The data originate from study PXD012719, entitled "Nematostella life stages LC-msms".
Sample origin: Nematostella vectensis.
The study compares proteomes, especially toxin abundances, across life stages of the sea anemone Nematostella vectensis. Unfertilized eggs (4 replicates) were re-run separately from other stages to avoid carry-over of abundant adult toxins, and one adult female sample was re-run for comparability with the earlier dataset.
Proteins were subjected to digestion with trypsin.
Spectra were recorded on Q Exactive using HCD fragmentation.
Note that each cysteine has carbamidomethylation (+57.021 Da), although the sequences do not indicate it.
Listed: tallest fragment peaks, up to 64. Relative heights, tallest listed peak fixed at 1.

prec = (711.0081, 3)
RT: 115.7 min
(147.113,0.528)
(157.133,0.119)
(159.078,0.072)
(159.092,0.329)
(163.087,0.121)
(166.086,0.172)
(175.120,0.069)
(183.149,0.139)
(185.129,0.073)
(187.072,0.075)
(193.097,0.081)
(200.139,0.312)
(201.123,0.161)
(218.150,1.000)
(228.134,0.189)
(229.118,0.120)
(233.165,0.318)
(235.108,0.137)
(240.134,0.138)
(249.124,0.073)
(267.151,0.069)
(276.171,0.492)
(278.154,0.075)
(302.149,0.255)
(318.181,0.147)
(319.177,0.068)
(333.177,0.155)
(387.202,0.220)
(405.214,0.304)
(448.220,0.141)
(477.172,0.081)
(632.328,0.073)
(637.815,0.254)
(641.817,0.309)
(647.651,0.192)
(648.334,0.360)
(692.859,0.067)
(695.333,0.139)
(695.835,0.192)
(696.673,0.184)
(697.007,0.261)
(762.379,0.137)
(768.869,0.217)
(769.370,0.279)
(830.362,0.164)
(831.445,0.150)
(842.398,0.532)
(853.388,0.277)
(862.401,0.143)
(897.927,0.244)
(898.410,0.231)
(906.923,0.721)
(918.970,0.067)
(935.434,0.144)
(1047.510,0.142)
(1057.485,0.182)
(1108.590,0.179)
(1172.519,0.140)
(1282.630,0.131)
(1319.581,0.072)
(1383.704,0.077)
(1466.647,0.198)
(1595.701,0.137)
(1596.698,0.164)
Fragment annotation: y1 +K at 147.113; y2 +A at 218.150; y3 +D at 333.177; y6 +GEI at 632.328; y10 at 1047.510; y12++ +NL at 637.815; y13++ +D at 695.333; y14++ +F at 768.869; y15++ +F at 842.398; y16++ +E at 906.923; y17+++ +K at 647.651; b2 +[+43.0058]-FK at 319.177; b3 +E at 448.220; y2-H2O at 200.139; y2-NH3 at 201.123; y16-H2O++ at 897.927; y16-NH3++ at 898.410; b2-NH3 at 302.149; a1 at 163.087; KEF-H2O internal at 387.202; KEF internal at 405.214; y13++ isotope at 695.835; y14++ isotope at 769.370
Putative IDs:
1. [+43.0058]-FKEFFDNLSGRDGEIDAK: 85%
Modifications: carbamylation on the N-terminus; Elemental formula: C94H139N25O32; Intensity explained: 50%; Bond coverage: 11 of 17; Organism: Nematostella vectensis; Precursor neutral mass: 2130.002 Da; Order taken from the database: N7-L8, S9-D12, G13-I15